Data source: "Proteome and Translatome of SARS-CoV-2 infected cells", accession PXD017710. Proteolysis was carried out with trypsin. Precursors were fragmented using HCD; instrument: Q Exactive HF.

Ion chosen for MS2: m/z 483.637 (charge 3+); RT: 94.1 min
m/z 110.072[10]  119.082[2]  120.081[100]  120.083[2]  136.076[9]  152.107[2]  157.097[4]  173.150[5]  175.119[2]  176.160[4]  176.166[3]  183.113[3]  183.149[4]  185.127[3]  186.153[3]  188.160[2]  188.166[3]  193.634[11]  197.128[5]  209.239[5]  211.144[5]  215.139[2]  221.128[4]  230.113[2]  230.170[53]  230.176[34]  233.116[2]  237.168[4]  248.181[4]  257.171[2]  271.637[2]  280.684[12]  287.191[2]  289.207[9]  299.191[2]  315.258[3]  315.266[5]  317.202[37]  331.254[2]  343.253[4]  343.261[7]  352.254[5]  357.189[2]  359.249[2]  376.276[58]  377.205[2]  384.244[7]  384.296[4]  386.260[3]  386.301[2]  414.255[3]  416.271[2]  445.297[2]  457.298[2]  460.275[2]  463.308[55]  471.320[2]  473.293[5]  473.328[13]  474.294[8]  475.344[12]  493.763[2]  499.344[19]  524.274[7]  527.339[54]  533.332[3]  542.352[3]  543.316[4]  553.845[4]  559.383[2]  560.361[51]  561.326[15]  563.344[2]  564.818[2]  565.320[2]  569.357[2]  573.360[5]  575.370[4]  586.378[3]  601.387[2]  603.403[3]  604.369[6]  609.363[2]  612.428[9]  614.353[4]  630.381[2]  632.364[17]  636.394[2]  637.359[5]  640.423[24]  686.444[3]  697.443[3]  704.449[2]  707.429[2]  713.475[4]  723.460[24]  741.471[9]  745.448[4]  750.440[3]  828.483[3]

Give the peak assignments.
230.170 -> cleaved tag, 315.258 -> a1, 343.253 -> b1, 359.249 -> y1-NH3, 376.276 -> y1, 474.294 -> b2, 475.344 -> y2, 533.332 -> a3, 543.316 -> b3-H2O, 561.326 -> b3, 586.378 -> y3-NH3, 603.403 -> y3, 604.369 -> a4, 614.353 -> b4-H2O, 632.364 -> b4, 686.444 -> y4-H2O, 704.449 -> y4, 745.448 -> b5, 828.483 -> b6-H2O

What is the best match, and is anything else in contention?
* [TMT6plex]-LMSALTQVK[TMT6plex], 99%

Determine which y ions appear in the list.
y1, y2, y3 and y4.

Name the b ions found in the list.
b1, b2, b3, b4 and b5.

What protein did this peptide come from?
Ras GTPase-activating protein nGAP (RASAL2, Q9UJF2), residues 1099 to 1107.

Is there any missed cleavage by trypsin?
None.